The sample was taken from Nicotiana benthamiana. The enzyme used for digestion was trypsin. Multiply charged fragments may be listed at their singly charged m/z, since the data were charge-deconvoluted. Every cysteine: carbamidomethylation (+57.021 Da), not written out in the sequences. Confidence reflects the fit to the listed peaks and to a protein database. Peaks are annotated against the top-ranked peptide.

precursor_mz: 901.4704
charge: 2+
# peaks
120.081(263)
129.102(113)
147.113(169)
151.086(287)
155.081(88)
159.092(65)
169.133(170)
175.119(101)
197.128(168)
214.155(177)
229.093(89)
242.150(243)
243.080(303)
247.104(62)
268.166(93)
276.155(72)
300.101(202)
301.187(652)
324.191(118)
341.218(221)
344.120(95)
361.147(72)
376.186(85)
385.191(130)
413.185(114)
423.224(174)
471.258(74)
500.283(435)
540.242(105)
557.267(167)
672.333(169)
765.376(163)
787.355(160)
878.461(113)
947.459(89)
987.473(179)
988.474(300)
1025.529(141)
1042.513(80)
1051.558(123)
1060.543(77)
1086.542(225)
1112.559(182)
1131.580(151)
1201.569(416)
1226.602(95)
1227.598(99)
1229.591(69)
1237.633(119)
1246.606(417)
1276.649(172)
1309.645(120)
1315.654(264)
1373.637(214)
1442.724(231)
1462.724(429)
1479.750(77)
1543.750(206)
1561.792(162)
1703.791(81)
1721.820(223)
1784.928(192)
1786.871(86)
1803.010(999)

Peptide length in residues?
Number of residues: 16.

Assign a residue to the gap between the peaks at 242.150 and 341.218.
The observed gap, 99.068, agrees with the residue mass of valine (V), 99.068.

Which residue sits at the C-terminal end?
Arginine, R.

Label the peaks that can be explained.
y1: 175.119
y4: 500.283
y6: 672.333
y7: 787.355
y9: 987.473
y10: 1086.542
y11: 1201.569
b2: 242.150
b3: 341.218
y14-NH3: 1543.750
b3-NH3: 324.191
b4-NH3: 471.258
a2: 214.155
int(FLD): 376.186
F immonium: 120.081

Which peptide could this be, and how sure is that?
QLVFLDVSIDGDPVER
Match probability: 0.99

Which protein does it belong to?
peptidylprolyl isomerase (LOC107798663, A0A1S4AKN4, Nicotiana tabacum), residues 6 to 21 (shared; other genes: 1).

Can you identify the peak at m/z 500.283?
m/z 500.283 is identified as y4, representing the last 4 residues (PVER), charge 1+.

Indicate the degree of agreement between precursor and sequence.
Compared with the calculated m/z (901.4702), the error amounts to +0.3 ppm.

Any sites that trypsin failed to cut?
None.